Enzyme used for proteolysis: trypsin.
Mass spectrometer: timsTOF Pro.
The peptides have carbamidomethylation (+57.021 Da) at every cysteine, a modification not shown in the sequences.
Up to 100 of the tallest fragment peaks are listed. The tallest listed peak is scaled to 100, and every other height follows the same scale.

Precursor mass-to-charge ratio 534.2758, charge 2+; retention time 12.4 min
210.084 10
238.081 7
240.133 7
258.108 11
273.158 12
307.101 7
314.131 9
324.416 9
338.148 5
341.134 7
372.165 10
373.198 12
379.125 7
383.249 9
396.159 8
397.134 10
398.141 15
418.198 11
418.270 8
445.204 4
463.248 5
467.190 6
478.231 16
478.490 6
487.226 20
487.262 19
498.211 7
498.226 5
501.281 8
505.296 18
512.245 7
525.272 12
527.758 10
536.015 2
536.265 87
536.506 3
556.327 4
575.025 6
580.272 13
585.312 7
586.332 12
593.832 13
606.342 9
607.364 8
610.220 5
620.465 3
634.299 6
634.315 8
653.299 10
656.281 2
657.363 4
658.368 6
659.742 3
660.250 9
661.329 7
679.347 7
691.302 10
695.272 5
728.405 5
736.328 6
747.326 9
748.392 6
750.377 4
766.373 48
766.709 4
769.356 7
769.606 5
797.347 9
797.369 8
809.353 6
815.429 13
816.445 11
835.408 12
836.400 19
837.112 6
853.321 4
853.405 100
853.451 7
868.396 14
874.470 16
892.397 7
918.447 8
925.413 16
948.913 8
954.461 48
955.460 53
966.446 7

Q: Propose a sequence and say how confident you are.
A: ITSCTSGTLK
Estimated confidence: 0.99
Alternative assignments: n/a

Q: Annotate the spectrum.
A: 505.296: y5; 606.342: y6; 766.373: y7; 853.405: y8; 954.461: y9; 418.198: y8-H2O 2+; 955.460: y9 isotope

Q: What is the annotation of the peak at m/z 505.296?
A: The signal at m/z 505.296 corresponds to y5, namely the last 5 residues (SGTLK), charge 1+.

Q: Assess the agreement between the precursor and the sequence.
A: The calculated value is m/z 534.2737, and the resulting error is +3.9 ppm.

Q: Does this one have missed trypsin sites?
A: The peptide contains none.